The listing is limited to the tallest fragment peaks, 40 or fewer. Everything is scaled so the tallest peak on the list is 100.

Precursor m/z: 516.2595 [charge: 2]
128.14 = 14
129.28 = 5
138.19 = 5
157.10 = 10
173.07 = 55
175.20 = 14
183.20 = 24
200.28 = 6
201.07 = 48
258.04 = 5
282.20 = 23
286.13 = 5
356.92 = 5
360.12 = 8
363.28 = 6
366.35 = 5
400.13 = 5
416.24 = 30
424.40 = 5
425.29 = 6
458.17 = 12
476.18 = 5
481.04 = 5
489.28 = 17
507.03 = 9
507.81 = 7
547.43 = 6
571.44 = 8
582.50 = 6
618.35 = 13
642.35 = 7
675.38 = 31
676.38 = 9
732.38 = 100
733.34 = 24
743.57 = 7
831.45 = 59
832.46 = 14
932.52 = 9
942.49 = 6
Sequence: VTVGGEEANR
ID confidence: secure, 99%
Chemical formula: C41H70N14O17
Calculated mass: 1030.5043 Da
Matched intensity: 78%
Backbone bonds with an ion: 9 of 9
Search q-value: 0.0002
Protein match: Histidinol-phosphate aminotransferase (hisC, A0AAX3WN90)
Location: 348-357
Organism: Methylorubrum extorquens
Precursor neutral mass: 1030.504 Da
Peak identities: 157.10: y1-H2O | 173.07: a2 | 175.20: y1 | 183.20: b2-H2O | 201.07: b2 | 282.20: b3-H2O | 360.12: y3 | 416.24: y8++ | 489.28: y4 | 618.35: y5 | 675.38: y6 | 676.38: y6 isotope | 732.38: y7 | 733.34: y7 isotope | 743.57: b8 | 831.45: y8 | 832.46: y8 isotope | 932.52: y9

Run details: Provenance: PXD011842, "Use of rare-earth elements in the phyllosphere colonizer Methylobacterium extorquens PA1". The origin of the sample is Methylorubrum extorquens PA1. Sample details: strain: PA1; material: bacterial cells. The proteins had been digested by trypsin. Instrument: Orbitrap Fusion (fragmentation by HCD). The fragment scans are low resolution (about ±0.5 m/z).